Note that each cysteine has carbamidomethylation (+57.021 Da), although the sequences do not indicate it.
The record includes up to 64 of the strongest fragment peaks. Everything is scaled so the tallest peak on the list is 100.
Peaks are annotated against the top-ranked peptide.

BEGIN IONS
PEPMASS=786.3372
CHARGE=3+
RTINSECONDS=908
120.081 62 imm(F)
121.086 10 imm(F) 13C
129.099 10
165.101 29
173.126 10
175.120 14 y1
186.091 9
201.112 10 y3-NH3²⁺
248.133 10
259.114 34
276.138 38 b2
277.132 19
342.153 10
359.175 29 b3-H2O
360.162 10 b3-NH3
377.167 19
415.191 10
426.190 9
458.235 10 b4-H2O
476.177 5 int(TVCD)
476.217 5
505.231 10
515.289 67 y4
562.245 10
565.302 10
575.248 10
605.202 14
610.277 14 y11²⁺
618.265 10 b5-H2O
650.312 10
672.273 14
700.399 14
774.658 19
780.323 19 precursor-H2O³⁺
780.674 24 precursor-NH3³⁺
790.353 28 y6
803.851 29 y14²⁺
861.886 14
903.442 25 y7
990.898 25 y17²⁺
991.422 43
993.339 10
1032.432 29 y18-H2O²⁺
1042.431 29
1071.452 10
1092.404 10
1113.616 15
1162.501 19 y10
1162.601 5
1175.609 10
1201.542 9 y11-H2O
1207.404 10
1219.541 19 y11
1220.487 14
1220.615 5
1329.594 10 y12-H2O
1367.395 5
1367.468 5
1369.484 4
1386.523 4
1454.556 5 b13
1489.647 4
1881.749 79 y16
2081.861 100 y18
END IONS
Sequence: FQTVCDVCQGSGDICDPKDR (almost certain, 99%)
Formula: C94H149N29O36S3
Theoretical neutral mass: 2355.9882 Da
Precursor mass error: +0.7 ppm
Bond coverage: 10 of 19
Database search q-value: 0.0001
Precursor neutral mass: 2355.990 Da

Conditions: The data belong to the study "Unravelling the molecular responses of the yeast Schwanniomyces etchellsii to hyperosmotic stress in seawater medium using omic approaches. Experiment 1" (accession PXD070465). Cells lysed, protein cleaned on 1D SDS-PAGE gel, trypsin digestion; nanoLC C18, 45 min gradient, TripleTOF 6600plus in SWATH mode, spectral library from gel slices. Recorded for this sample: organism: Schwanniomyces etchellsii; strain: CECT 11406; material: yeast cells. For digestion, trypsin was used. Instrument for these spectra: TripleTOF 6600+.